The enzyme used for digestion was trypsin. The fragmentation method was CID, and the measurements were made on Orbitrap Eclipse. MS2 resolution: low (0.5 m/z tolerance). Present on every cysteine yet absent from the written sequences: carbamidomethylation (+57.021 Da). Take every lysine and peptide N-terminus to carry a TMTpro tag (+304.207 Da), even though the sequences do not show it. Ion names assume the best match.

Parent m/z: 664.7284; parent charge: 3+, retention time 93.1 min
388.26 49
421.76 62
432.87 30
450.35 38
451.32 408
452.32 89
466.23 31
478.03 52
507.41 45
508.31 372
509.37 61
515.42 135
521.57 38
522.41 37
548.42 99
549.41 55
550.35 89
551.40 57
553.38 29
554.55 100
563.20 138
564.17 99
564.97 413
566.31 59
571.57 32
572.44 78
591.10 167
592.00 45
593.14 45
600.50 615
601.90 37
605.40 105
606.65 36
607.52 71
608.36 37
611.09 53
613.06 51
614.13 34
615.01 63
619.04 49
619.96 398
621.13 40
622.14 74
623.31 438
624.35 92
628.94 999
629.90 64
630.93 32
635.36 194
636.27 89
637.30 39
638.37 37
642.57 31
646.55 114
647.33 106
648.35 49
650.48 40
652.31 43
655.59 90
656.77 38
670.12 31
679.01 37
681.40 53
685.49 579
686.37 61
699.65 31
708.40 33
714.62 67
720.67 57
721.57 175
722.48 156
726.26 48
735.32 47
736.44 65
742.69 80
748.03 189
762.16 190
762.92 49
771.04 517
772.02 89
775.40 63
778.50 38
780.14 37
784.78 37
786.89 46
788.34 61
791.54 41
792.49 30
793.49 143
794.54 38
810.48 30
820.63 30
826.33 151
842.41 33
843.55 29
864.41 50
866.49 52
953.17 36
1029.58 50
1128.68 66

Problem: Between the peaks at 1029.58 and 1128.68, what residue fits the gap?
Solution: Spacing 99.10 -> valine (V), residue mass 99.07.

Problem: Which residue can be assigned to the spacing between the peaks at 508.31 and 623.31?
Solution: The spacing of 115.00 matches aspartate (D), whose residue mass is 115.03.

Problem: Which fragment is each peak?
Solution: 451.32 (y1 +K) | 508.31 (y2 +G) | 623.31 (y3 +D) | 736.44 (y4 +L) | 793.49 (y5 +G) | 864.41 (y6 +A) | 553.38 (b2 +TF) | 866.49 (b5 +LSI) | 1029.58 (b6 +Y) | 515.42 (b6^2+) | 1128.68 (b7 +V) | 564.97 (b7^2+) | 600.50 (b8^2+ +A) | 628.94 (b9^2+ +G) | 685.49 (b10^2+ +L) | 605.40 (y3-H2O) | 619.96 (b9-H2O^2+ or y9^2+) | 452.32 (y1 isotope) | 509.37 (y2 isotope) | 624.35 (y3 isotope) | 794.54 (y5 isotope)

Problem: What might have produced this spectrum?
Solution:
#1 TFLSIYVAGLDGK (high)

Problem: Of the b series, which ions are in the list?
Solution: b2, b5, b6, b7, b8, b9 and b10.